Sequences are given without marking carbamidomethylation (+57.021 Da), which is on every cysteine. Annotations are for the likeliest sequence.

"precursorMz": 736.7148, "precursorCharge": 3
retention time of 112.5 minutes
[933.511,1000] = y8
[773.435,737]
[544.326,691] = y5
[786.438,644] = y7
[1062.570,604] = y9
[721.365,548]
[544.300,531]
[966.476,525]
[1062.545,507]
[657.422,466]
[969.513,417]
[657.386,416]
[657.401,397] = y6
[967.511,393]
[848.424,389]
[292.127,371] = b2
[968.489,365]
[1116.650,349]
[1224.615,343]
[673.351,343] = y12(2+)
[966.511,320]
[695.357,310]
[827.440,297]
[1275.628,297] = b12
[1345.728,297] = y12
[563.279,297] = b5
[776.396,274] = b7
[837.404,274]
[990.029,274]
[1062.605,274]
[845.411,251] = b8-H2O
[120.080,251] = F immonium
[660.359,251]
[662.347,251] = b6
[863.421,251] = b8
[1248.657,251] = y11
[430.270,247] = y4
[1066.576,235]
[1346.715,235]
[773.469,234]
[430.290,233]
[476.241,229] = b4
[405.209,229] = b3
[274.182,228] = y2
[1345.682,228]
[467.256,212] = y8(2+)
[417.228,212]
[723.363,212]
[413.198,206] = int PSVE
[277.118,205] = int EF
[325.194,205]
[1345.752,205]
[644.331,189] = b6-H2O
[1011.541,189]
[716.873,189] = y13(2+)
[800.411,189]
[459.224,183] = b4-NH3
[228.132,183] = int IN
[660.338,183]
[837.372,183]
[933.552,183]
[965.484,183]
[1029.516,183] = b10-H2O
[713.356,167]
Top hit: YQLASVNSPSVEFEINGVVR, 0.99
Chemical formula: C98H154N26O32
Precursor mass error: +0.1 ppm
Backbone bonds with an ion: 15 of 19
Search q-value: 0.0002
Protein match: Myoferlin (D915_000973, A0A4E0RXP6)
Taxon: Fasciola hepatica

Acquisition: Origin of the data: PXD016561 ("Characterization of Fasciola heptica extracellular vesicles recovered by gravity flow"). organism=Fasciola hepatica. The study characterises the protein cargo of extracellular vesicles released in vitro by adult Fasciola hepatica and isolated by a gravity flow dialysis method, comparing it with vesicles from differential centrifugation, and tests their immunomodulatory effects on murine dendritic cells. The deposited data are a shotgun proteomics identification of the gravity-flow vesicles. Sample details: material: extracellular vesicles from excretory-secretory products; time: adult stage, 5 h culture; extract: gravity flow dialysis isolation. Enzyme used for proteolysis: trypsin.